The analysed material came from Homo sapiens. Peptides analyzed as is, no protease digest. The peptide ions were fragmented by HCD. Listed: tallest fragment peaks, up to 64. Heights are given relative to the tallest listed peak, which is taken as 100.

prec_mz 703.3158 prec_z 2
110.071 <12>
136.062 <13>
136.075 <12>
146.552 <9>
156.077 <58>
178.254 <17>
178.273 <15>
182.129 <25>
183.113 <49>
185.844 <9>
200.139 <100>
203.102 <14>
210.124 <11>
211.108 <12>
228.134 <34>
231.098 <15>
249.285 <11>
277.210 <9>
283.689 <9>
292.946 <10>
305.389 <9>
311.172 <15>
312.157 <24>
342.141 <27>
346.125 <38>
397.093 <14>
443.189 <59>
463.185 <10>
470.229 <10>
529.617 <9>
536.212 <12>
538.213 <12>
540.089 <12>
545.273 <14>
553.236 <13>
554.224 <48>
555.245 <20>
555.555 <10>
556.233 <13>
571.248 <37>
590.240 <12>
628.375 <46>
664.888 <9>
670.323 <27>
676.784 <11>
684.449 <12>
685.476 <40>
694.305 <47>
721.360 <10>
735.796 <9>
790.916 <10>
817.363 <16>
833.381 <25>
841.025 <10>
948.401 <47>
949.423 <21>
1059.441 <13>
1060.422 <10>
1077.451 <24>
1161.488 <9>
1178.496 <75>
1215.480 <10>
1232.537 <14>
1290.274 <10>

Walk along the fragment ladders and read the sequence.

For precursor m/z 703.3158 and charge 2+: neutral mass 1404.617 Da.

The y ions, taken from the C-terminus, build up from water plus a proton (19.018):
y1 156.077: +137.059 = H
y 342.141: +186.064 = possibly W, or A + D, or E + G
y 443.189: +101.048 = T
y 571.248: +128.059 = Q
y 670.323: +99.075 = V
y 833.381: +163.058 = Y
y 948.401: +115.020 = D
y 1077.451: +129.050 = E
y 1178.496: +101.045 = T
The gap from the last y ion to the whole peptide (MH+) is 227.13, which corresponds to possibly A + R, or L/I + N, or Q + V

Reading, N- to C-terminus: {227.13}TEDYVQT{186.064}H (unresolved stretches are given as masses).

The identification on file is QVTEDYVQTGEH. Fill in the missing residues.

Gap 227.13 -> QV (227.127)
Gap 186.064 -> GE (186.064)
Calculated mass 1404.616 Da; observed 1404.617 Da.

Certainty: 99%
Peak identities:
mz,ion
110.071,H immonium
136.075,Y immonium
156.077,y1
200.139,a2
203.102,int TE-CO
210.124,b2-H2O
211.108,b2-NH3
228.134,b2
231.098,int TE
311.172,b3-H2O
312.157,b3-NH3
342.141,y3
346.125,int TED
443.189,y4
553.236,y5-H2O
554.224,y5-NH3
555.245,b5-H2O
571.248,y5
670.323,y6
694.305,parent-H2O²⁺
833.381,y7
948.401,y8
1059.441,y9-H2O
1060.422,y9-NH3
1077.451,y9
1178.496,y10
1232.537,b11-H2O